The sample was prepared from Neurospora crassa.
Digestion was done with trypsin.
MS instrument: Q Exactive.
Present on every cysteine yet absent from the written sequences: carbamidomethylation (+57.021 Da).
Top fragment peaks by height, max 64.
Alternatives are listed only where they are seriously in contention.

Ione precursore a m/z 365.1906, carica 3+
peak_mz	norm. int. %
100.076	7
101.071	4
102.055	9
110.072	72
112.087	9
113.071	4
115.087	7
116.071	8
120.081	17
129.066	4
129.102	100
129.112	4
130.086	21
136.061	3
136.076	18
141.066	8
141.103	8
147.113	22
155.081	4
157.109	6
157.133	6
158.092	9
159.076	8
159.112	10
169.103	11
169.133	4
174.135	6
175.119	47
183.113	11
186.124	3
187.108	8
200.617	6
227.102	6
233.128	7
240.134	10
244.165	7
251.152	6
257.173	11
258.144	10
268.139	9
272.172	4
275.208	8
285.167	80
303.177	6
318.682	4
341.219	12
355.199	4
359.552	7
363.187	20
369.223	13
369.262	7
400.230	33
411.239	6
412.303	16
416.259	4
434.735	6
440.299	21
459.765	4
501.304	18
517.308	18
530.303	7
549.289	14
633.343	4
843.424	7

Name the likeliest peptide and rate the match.
RQPYSVSEK
Assignment confidence: secure

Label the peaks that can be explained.
129.102 y1-H2O; 285.167 b2; 147.113 y1; 130.086 y1-NH3; 363.187 y3; 136.076 imm Y; 549.289 y5; 257.173 a2; 258.144 y2-H2O; 102.055 imm E; 268.139 b2-NH3; 112.087 imm R-NH3; 101.071 imm Q; 129.112 a1

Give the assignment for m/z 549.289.
mz=549.289; ion=y5; description=the last 5 residues (SVSEK), charge 1+

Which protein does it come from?
60S ribosomal protein L4-A (NCU03757, Q1K7B7), residues 48 to 56.

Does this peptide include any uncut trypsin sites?
It contains 1, located after R1.

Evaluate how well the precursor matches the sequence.
The calculated m/z equals 365.1927; accordingly, the error equals -5.8 ppm.